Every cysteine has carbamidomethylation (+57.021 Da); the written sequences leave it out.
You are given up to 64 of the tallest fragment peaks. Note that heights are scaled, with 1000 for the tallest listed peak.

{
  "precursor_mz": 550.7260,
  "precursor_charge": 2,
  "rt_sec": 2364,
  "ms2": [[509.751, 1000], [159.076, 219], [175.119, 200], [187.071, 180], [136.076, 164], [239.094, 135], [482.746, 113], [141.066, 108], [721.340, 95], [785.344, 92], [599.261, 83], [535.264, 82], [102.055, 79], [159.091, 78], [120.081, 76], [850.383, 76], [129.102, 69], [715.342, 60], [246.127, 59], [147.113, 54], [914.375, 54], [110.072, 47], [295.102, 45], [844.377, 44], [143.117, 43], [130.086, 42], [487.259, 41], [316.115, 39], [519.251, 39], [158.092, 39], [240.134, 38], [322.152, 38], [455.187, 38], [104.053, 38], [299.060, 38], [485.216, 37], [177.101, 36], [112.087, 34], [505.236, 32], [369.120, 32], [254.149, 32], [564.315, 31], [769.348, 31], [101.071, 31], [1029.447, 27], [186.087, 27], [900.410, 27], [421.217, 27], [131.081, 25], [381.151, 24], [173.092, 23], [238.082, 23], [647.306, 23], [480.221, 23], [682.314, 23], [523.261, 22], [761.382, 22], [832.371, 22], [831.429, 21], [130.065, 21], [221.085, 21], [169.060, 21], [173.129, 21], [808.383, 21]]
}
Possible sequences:
1. GEEWNYM[Oxidation]R, 99%
Modified residues: oxidation on M7
Molecular formula: C47H65N13O16S
Bond coverage: 6 of 7
Residues the ladder does not order: G1-E2
Peak labels: 175.119 is y1, 322.152 is y2, 485.216 is y3, 599.261 is y4, 785.344 is y5, 914.375 is y6, 187.071 is b2, 316.115 is b3, 158.092 is y1-NH3, 421.217 is y3-CH4SO, 535.264 is y4-CH4SO, 721.340 is y5-CH4SO, 850.383 is y6-CH4SO, 169.060 is b2-H2O, 159.076 is a2, 102.055 is imm. E, 104.053 is imm. M, 112.087 is imm. R-NH3, 136.076 is imm. Y, 159.091 is imm. W

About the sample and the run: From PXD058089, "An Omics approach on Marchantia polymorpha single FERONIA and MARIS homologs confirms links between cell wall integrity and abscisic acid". Material from Marchantia polymorpha was analysed. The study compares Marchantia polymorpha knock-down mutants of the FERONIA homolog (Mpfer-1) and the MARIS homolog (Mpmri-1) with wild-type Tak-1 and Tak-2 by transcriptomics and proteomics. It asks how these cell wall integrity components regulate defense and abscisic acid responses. Conditions of this sample: run type: fraction series; material: thallus with rhizoids; pooled conditions: Tak-1, Tak-2, Mpfer-1, Mpmri-1; extract: strong cation exchange fractionation; fraction: SCX fraction 7. Digestion of the proteins employed trypsin. The fragmentation method was HCD, and the measurements were made on Q Exactive Plus.